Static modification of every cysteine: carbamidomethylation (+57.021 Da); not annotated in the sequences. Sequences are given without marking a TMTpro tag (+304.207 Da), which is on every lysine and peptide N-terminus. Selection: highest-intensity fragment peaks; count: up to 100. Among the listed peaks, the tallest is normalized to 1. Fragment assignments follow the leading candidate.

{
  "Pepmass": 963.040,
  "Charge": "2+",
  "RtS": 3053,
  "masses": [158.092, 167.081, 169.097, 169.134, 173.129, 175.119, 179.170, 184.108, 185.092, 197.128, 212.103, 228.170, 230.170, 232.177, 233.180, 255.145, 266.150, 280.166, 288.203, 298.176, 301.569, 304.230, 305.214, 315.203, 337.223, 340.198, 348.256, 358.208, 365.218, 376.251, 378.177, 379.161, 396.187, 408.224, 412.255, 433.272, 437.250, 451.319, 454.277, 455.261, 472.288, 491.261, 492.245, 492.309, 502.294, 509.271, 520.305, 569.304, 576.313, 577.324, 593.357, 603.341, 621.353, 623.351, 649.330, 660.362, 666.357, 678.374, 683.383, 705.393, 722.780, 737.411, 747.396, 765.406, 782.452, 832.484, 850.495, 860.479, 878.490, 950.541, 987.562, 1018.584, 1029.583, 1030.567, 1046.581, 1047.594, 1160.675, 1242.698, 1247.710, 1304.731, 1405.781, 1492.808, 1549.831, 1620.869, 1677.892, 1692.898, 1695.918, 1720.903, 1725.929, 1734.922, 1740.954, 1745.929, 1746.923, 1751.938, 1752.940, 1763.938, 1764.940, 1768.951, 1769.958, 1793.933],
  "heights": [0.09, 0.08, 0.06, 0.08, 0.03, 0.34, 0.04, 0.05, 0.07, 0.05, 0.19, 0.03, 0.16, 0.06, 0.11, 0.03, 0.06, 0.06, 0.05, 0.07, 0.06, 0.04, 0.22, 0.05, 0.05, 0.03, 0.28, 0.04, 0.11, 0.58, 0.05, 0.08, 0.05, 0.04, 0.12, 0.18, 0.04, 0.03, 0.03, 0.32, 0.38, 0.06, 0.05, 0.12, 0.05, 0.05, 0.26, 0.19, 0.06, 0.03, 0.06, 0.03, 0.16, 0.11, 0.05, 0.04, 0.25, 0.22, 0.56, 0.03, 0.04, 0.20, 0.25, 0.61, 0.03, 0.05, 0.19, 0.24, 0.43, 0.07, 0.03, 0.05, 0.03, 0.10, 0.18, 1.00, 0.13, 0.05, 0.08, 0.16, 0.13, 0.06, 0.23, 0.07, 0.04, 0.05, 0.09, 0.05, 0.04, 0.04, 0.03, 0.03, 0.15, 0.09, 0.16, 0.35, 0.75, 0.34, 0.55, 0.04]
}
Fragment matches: 175.119 y1; 288.203 y2; 472.288 y4; 683.383 y6; 782.452 y7; 950.541 y9; 1047.594 y10; 1160.675 y11; 1247.710 y12; 1304.731 y13; 1405.781 y14; 1492.808 y15; 1549.831 y16; 376.251 b1; 433.272 b2; 520.305 b3; 621.353 b4; 678.374 b5; 765.406 b6; 878.490 b7; 1046.581 b9; 1242.698 b11; 158.092 y1-NH3; 358.208 y3-NH3; 454.277 y4-H2O; 455.261 y4-NH3; 569.304 y5-NH3; 666.357 y6-NH3; 1029.583 y10-H2O; 1030.567 y10-NH3; 502.294 b3-H2O; 603.341 b4-H2O; 660.362 b5-H2O; 747.396 b6-H2O; 860.479 b7-H2O; 1620.869 b15-NH3; 348.256 a1; 492.309 a3; 593.357 a4; 737.411 a6; 850.495 a7; 1018.584 a9; 167.081 int. PS-H2O; 169.097 int. PA; 169.134 int. PV-CO; 184.108 int. PN-CO; 185.092 int. PS; 197.128 int. PV; 212.103 int. PN; 266.150 int. PAP; 280.166 int. SLP-H2O; 298.176 int. SLP; 365.218 int. PAPV; 396.187 int. PNPS; 408.224 int. PVPN; 509.271 int. PNPSL; 576.313 int. PAPVPN; 305.214 cleaved tag
Candidate: AGSTGSLPAPVPNPSLR
Assignment confidence: 99%
Theoretical neutral mass: 1924.0703 Da | Explained intensity: 70% | Backbone bonds with an ion: 14 of 16 | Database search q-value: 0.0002 | From protein: SURP and G-patch domain-containing protein 1 (Sugp1, Q68FU8) | Position in protein: 318-334 | Precursor neutral mass: 1924.065 Da

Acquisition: The sample derives from Rattus norvegicus. The sample: material: whole brain. Digestion protease: trypsin. Data were collected with HCD fragmentation on Orbitrap Fusion.